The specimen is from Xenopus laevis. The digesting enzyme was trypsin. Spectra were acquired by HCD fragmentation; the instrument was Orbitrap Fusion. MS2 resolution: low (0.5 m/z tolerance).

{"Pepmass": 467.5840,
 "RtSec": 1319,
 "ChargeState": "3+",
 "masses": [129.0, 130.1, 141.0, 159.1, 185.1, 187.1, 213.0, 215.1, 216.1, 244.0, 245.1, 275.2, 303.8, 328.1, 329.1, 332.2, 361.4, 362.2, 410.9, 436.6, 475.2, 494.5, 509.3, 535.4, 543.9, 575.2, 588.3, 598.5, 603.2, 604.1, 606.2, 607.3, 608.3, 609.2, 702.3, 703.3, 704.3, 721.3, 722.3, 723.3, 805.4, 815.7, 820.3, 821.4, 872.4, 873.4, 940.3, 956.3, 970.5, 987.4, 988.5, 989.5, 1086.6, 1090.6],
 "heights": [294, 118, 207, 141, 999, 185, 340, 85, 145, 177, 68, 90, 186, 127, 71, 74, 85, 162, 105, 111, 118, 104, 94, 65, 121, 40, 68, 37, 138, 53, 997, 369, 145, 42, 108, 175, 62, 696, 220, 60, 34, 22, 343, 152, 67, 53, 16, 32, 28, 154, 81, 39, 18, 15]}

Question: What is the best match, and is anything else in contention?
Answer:
#1 ADGAVDGIVKAQEK	99%

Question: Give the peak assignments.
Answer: 129.0 (y1-H2O), 159.1 (a2), 187.1 (b2), 216.1 (a3), 244.0 (b3), 436.6 (y8++), 475.2 (y4), 494.5 (y9++), 543.9 (y10++), 603.2 (y5), 604.1 (y5 isotope), 702.3 (y6), 872.4 (y8), 970.5 (y9-NH3), 987.4 (y9), 988.5 (y9 isotope), 1086.6 (y10)

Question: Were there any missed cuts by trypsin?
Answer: The number of missed sites is 1: after K10.

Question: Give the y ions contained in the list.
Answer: y4, y5, y6, y8, y9 and y10.

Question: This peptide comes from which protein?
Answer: Band 4.1-like protein 2 isoform X1 (epb41l2.L, A0A8J1KNI1), residues 561 to 574 (other genes whose proteins hold it: 1).

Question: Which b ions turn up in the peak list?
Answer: b2 and b3.